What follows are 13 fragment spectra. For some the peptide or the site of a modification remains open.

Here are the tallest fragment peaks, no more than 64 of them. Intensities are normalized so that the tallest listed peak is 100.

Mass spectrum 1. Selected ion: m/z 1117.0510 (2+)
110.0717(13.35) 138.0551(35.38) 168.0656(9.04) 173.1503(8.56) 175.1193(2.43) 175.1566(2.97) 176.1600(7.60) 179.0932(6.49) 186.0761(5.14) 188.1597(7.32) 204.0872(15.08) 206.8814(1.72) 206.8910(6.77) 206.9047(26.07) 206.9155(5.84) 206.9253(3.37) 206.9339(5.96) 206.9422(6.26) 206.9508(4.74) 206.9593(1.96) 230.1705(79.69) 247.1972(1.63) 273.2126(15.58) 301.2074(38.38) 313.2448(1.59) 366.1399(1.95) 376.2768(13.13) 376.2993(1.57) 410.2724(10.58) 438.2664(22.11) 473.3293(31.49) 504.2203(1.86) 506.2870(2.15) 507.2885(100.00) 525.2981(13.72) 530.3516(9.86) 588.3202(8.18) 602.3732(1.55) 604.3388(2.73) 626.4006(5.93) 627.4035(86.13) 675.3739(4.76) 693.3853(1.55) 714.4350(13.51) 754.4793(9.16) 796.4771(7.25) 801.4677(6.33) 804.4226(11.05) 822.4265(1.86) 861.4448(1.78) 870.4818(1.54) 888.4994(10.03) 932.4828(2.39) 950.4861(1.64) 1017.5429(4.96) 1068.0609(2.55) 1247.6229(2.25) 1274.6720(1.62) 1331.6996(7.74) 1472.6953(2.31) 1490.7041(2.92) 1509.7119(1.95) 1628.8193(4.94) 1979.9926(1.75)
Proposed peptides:
* [TMT6plex]-AHS[Phospho]PAEGASVESSSPGPK[TMT6plex] [0.98]
Chemical formula: C86[13C]8H152N23[15N]2O35P | Share of listed intensity explained: 67%
Labelled peaks:
imm. H	110.0717
cleaved tag	230.1705
a1	273.2126
b1	301.2074
y1	376.2768
a2	410.2724
b2	438.2664
y2	473.3293
b3-H3PO4	507.2885
y3	530.3516
b4-H3PO4	604.3388
y4	627.4035
b5-H3PO4	675.3739
y5	714.4350
y6	801.4677
b6-H3PO4	804.4226
b7-H3PO4	861.4448
y7-H2O	870.4818
y7	888.4994
b8-H3PO4	932.4828
y8	1017.5429
parent-H3PO4++	1068.0609
b11-H3PO4	1247.6229
y11	1274.6720
y12	1331.6996

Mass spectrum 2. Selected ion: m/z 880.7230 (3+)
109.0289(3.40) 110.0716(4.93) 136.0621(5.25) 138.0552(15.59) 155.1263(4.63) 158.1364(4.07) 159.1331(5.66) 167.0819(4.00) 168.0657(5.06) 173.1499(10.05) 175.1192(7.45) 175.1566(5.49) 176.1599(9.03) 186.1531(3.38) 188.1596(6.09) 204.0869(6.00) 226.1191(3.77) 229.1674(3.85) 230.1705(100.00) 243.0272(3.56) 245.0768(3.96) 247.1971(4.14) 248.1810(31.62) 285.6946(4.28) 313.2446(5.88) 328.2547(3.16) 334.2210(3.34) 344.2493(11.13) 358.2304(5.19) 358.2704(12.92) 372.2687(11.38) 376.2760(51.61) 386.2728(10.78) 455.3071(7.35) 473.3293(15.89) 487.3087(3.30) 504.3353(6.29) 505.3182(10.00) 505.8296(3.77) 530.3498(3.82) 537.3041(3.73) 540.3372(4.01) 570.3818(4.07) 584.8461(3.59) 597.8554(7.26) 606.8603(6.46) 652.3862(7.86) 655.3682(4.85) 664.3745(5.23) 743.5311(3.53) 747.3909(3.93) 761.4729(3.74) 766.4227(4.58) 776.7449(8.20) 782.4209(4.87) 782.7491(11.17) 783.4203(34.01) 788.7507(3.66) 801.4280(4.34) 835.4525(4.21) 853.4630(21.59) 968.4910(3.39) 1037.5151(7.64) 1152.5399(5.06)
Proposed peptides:
* [TMT6plex]-RK[TMT6plex]PS[Phospho]TS[Phospho]DDS[Phospho]DSNFEK[TMT6plex] [0.70]
* [TMT6plex]-RK[TMT6plex]PS[Phospho]TSDDS[Phospho]DS[Phospho]NFEK[TMT6plex] [0.15]
* [TMT6plex]-RK[TMT6plex]PS[Phospho]T[Phospho]SDDS[Phospho]DSNFEK[TMT6plex] [0.05]
Localization is not certain.
Labelled peaks for the leading candidate:
cleaved tag	230.1705
y1-H2O	358.2704
b2++	372.2687
y1	376.2760
b1	386.2728
b4-H3PO4++	455.3071
y2-H2O	487.3087
y2	505.3182
b5-H3PO4++	505.8296
y3	652.3862
b2	743.5311
y5-H2O	835.4525
y5	853.4630
y6	968.4910
y7-H3PO4	1037.5151
y8-H3PO4	1152.5399

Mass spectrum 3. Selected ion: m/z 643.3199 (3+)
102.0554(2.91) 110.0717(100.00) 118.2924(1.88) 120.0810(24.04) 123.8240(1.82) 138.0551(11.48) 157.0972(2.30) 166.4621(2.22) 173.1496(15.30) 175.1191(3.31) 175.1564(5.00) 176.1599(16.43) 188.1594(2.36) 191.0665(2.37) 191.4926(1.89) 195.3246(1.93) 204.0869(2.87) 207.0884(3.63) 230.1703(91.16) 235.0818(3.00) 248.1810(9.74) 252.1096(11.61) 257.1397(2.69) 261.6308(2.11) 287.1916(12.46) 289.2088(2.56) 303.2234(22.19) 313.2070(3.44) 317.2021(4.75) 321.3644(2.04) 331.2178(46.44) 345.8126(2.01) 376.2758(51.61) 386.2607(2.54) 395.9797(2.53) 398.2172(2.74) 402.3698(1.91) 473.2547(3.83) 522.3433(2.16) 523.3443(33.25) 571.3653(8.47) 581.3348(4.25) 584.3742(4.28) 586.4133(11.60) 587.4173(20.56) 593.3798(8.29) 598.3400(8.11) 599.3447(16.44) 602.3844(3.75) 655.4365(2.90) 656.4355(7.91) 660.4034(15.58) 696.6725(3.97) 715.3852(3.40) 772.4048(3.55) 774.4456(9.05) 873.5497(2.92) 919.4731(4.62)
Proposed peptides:
* [TMT6plex]-SSS[Phospho]LEGFHNHFK[TMT6plex] [0.50]
* [TMT6plex]-SS[Phospho]SLEGFHNHFK[TMT6plex] [0.45]
Localization is not certain.
Labelled peaks for the leading candidate:
imm. E	102.0554
imm. H	110.0717
imm. F	120.0810
cleaved tag	230.1703
a1	289.2088
b1	317.2021
y1	376.2758
b3-H3PO4	473.2547
y2	523.3443
y3	660.4034
b5-H3PO4	715.3852
b6-H3PO4	772.4048
y4	774.4456
b7-H3PO4	919.4731

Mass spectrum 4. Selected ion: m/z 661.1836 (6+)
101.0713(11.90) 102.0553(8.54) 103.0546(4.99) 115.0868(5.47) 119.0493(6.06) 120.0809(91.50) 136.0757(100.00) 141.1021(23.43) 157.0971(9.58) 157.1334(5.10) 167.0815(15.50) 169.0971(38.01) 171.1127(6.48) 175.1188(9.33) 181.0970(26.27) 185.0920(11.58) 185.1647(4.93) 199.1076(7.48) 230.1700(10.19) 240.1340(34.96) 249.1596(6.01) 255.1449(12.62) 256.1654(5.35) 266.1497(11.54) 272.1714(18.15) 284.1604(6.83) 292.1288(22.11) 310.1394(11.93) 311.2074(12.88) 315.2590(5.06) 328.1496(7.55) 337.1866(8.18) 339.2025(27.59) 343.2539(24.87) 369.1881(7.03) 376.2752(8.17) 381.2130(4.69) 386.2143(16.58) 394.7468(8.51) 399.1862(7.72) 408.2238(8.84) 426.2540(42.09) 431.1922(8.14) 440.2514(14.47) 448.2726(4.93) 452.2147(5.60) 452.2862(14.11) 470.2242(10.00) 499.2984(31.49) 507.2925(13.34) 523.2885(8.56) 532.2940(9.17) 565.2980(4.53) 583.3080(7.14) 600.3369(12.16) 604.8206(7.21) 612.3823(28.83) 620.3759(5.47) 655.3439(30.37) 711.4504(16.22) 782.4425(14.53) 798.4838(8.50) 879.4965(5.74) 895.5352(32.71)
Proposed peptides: unknown

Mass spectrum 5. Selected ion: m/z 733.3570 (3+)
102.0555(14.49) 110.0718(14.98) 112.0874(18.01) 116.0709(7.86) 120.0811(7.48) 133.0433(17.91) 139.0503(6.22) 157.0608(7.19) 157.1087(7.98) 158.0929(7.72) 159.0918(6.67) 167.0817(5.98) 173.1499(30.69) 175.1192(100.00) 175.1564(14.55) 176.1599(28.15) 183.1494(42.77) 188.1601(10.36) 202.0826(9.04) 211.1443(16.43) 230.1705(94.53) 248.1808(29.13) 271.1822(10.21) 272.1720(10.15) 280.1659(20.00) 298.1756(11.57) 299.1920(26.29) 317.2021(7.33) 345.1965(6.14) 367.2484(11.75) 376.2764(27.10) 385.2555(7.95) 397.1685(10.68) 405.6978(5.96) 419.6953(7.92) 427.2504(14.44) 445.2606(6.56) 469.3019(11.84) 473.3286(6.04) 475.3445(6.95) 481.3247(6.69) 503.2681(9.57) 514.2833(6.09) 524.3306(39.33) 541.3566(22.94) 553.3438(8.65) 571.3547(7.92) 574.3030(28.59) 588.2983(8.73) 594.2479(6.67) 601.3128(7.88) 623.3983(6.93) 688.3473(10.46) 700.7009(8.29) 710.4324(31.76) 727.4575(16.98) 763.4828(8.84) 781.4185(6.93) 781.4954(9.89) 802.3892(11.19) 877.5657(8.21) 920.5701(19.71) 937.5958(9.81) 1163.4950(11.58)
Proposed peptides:
* [TMT6plex]-SQS[Phospho]SSNC[Carbamidomethyl]SNPISVPLRR [0.45]
* [TMT6plex]-S[Phospho]QSSSNC[Carbamidomethyl]SNPISVPLRR [0.20]
* [TMT6plex]-SQSS[Phospho]SNC[Carbamidomethyl]SNPISVPLRR [0.15]
* [TMT6plex]-SQSSS[Phospho]NC[Carbamidomethyl]SNPISVPLRR [0.10]
Localization is not certain.
Labelled peaks for the leading candidate:
imm. R-NH3	112.0874
imm. C(cam)	133.0433
y1-H2O	157.1087
y1-NH3	158.0929
y1	175.1192
cleaved tag	230.1705
y4++	271.1822
int(PIS-H2O)	280.1659
int(PIS)	298.1756
b1	317.2021
int(PLR)	367.2484
b2-H2O	427.2504
b2	445.2606
y8++	469.3019
b3-H3PO4	514.2833
y4-NH3	524.3306
y4	541.3566
b3-H2O	594.2479
b4-H3PO4	601.3128
y5-NH3	623.3983
b5-H3PO4	688.3473
parent-H3PO4+++	700.7009
y6-NH3	710.4324
y6	727.4575
b6-H3PO4	802.3892
y8-NH3	920.5701
y8	937.5958
b9-H3PO4	1163.4950

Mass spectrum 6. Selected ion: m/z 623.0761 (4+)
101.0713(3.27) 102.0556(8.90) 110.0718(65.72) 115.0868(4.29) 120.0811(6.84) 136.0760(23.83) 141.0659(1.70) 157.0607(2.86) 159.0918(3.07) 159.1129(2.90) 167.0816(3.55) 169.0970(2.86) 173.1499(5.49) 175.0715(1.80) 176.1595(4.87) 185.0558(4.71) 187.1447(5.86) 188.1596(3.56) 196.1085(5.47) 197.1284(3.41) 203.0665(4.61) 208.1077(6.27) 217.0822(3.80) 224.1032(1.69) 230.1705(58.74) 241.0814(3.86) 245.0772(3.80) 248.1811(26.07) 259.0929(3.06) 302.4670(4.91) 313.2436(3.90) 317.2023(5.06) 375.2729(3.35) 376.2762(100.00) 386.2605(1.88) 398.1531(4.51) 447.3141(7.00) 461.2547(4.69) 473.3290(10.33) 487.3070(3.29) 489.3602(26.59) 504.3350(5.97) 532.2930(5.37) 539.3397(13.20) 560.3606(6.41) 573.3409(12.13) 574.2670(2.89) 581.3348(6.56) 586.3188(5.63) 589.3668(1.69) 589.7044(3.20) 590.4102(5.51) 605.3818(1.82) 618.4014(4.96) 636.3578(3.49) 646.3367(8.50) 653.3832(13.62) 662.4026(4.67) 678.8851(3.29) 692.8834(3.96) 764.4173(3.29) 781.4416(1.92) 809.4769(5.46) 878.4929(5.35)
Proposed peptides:
* [TMT6plex]-GSSANASK[TMT6plex]WS[Phospho]PPQNYK[TMT6plex] [0.95]
Chemical formula: C99[13C]12H173N25[15N]3O34P | Share of listed intensity explained: 44%
Labelled peaks:
imm. Q	101.0713
imm. Y	136.0760
imm. W	159.0918
cleaved tag	230.1705
y1	376.2762
b3	461.2547
b4	532.2930
y2	539.3397
b8++	581.3348
y3-NH3	636.3578
b5	646.3367
y3	653.3832
y4-NH3	764.4173
y4	781.4416
y5	878.4929

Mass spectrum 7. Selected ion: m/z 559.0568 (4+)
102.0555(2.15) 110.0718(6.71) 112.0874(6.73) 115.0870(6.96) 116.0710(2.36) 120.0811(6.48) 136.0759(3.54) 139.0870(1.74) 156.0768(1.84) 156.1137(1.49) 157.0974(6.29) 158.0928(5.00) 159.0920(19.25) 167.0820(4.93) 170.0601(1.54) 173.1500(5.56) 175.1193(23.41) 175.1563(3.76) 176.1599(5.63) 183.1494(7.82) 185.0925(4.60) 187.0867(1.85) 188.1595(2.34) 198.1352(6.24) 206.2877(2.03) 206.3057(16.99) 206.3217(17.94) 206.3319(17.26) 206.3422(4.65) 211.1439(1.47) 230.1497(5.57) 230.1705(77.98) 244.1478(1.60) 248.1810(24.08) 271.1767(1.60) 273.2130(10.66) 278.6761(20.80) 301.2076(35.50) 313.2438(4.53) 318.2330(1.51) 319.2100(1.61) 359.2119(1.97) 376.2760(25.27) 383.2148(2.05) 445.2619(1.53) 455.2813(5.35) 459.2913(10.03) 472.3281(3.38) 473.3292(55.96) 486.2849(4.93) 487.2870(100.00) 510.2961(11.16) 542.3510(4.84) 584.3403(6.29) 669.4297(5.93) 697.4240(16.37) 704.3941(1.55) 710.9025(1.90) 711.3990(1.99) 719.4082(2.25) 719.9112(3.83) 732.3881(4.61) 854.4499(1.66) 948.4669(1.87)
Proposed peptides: unassigned

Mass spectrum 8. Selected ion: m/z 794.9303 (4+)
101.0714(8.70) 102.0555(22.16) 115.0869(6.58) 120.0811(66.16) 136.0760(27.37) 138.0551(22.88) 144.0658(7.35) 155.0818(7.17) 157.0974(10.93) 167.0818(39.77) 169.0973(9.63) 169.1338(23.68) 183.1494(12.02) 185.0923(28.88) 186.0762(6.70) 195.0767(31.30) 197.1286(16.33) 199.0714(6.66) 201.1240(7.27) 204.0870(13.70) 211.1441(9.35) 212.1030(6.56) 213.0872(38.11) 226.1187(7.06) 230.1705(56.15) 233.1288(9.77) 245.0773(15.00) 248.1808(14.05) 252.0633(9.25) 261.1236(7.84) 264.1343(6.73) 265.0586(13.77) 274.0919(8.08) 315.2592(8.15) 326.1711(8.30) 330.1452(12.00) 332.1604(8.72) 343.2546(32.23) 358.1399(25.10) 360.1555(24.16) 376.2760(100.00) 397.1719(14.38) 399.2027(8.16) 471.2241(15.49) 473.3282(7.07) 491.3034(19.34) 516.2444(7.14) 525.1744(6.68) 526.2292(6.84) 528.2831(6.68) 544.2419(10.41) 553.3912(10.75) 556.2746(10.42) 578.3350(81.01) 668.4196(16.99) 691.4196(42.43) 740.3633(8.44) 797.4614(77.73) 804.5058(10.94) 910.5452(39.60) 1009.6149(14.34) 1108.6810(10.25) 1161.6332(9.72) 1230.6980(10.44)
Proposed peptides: no confident match

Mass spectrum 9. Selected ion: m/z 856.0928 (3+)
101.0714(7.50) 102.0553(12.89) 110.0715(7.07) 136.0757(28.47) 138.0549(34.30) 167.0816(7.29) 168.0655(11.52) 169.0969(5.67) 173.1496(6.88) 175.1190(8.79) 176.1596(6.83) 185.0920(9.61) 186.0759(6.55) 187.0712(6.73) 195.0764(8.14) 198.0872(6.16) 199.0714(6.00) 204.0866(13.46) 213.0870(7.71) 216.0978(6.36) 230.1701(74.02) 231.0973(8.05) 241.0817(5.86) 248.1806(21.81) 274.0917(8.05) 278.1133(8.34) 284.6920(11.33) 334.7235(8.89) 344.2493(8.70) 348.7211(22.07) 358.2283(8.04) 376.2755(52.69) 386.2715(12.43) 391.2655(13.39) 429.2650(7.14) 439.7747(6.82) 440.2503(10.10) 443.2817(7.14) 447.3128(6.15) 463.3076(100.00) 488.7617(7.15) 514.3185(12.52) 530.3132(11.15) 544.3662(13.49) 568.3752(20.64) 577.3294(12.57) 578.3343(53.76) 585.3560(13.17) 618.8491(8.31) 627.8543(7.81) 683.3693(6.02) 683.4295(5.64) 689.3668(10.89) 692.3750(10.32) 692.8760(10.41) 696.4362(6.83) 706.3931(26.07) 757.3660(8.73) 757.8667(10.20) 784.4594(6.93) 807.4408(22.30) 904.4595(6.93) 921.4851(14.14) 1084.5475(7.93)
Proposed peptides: not identified

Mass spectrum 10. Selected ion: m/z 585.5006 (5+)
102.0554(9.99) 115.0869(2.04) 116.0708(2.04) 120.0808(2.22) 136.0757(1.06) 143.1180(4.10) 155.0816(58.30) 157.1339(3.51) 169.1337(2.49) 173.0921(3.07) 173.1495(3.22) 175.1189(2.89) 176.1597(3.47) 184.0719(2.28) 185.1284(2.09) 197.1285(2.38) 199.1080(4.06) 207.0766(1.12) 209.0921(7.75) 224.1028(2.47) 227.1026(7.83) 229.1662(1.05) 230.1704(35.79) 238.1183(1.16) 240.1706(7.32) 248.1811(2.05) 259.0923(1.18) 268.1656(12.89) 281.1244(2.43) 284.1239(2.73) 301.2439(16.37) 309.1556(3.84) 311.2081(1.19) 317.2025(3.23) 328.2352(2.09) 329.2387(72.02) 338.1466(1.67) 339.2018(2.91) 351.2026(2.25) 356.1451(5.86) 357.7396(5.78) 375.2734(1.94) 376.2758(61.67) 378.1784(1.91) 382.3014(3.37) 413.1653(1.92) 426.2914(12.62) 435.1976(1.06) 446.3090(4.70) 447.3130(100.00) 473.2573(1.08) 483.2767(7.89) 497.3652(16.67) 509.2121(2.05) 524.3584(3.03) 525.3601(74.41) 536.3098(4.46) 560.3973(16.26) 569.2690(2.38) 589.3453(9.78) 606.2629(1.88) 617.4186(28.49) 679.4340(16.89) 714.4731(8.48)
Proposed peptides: no reliable match

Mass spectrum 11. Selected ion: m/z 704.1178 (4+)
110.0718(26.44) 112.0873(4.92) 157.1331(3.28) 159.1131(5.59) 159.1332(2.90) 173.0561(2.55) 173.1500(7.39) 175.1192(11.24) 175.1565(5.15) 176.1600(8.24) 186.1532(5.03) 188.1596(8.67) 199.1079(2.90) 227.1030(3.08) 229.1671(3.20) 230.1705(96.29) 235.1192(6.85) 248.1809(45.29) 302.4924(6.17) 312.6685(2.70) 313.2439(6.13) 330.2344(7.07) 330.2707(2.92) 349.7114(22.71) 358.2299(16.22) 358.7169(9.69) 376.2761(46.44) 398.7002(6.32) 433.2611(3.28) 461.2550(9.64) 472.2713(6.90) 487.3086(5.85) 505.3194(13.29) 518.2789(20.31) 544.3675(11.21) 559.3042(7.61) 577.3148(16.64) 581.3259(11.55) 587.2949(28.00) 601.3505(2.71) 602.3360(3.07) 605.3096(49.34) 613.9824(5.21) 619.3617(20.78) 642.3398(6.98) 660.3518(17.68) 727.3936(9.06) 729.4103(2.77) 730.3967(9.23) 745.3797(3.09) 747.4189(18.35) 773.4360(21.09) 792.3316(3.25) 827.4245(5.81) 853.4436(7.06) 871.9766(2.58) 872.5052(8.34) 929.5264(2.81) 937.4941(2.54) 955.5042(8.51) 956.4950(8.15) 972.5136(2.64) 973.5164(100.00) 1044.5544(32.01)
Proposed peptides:
* [TMT6plex]-QNSTLVGDK[TMT6plex]RS[Phospho]DPEQNEK[TMT6plex] picked at isotope +1 [0.99]
Chemical formula: C106[13C]12H198N30[15N]3O43P | Share of listed intensity explained: 56%
Labelled peaks:
imm. R-NH3	112.0873
int(GD)	173.0561
int(PE-CO)	199.1079
int(PE)	227.1030
cleaved tag	230.1705
a1	330.2344
b1	358.2299
y1	376.2761
b2	472.2713
y2-H2O	487.3086
y2	505.3194
b3	559.3042
y3-H2O	601.3505
y3-NH3	602.3360
b12+++	613.9824
y3	619.3617
b4-H2O	642.3398
b4	660.3518
y4-H2O	729.4103
y4-NH3	730.3967
y4	747.4189
b5	773.4360
b6	872.5052
b7	929.5264
y6-H2O	955.5042
y6-NH3	956.4950
y6	973.5164
b8	1044.5544

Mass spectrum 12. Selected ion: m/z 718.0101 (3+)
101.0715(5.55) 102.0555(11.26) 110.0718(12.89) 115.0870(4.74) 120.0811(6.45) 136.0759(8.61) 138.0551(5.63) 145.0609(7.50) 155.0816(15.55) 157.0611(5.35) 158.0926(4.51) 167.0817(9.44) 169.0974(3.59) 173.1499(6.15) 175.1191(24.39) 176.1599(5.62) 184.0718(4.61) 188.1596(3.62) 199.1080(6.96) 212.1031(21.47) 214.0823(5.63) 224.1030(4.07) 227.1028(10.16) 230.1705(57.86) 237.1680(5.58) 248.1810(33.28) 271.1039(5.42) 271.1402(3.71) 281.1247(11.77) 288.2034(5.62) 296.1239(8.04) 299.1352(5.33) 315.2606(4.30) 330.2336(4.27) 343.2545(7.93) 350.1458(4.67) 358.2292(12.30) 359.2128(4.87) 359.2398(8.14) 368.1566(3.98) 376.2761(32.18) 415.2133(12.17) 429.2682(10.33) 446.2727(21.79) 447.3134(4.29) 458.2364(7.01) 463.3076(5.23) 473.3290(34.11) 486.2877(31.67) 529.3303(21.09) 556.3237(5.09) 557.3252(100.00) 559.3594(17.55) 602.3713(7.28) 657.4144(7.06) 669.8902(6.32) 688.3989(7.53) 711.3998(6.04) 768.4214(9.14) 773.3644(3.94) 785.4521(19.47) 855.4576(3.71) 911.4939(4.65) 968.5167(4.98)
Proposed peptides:
* [TMT6plex]-QAGAPGGSSGSGGS[Phospho]PELSALR [0.95]
Chemical formula: C82[13C]4H144N26[15N]O35P | Share of listed intensity explained: 55%
Labelled peaks:
imm. Q	101.0715
imm. E	102.0555
y1-NH3	158.0926
y1	175.1191
int(PGG)	212.1031
cleaved tag	230.1705
y2	288.2034
int(PGGS)	299.1352
a1	330.2336
b1	358.2292
y3	359.2398
b2	429.2682
y4	446.2727
b3	486.2877
a4	529.3303
b4	557.3252
y5	559.3594
y6	688.3989
b6	711.3998
b7	768.4214
y7	785.4521
b8	855.4576
y9-H3PO4	911.4939
y10-H3PO4	968.5167

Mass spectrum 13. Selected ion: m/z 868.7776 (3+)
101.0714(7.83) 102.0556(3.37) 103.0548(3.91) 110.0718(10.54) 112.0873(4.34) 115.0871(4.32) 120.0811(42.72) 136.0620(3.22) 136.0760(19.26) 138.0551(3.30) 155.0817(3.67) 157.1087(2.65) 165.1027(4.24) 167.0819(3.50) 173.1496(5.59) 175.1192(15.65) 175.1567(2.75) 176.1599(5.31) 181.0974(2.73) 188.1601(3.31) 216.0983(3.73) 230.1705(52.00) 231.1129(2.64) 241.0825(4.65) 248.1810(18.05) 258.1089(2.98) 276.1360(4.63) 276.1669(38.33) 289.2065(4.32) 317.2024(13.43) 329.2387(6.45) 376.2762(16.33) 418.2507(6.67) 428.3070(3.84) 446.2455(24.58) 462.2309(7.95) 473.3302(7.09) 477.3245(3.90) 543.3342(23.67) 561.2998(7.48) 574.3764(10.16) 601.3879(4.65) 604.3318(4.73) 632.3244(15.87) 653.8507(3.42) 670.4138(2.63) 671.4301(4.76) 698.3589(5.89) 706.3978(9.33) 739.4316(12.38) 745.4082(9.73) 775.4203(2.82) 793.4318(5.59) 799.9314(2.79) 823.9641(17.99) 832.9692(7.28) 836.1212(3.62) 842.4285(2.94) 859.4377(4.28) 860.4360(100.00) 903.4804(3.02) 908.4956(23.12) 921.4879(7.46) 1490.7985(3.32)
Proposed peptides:
* [TMT6plex]-SEWLDPSQK[TMT6plex]S[Phospho]PLHVGETR [0.75]
* [TMT6plex]-SEWLDPS[Phospho]QK[TMT6plex]SPLHVGETR [0.25]
Localization is not certain.
Labelled peaks for the leading candidate:
imm. Q	101.0714
imm. E	102.0556
imm. H	110.0718
imm. R-NH3	112.0873
y1-H2O	157.1087
y1	175.1192
int(SQ)	216.0983
cleaved tag	230.1705
y2	276.1669
a1	289.2065
b1	317.2024
a2	418.2507
b2	446.2455
y4	462.2309
y5	561.2998
a3	604.3318
b3	632.3244
int(PSQK[TMT6plex])	670.4138
y6	698.3589
b4	745.4082
y7-H2O	793.4318
b10-H3PO4++	799.9314
y13-H3PO4++	823.9641
parent-H3PO4+++	836.1212
b5-H2O	842.4285
b5	860.4360
y8	908.4956

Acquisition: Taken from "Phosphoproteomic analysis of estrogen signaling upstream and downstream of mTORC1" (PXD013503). Sample: Homo sapiens. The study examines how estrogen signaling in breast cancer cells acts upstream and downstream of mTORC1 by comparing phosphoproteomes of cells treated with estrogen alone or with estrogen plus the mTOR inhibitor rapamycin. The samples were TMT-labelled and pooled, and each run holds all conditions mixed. Run on Q Exactive.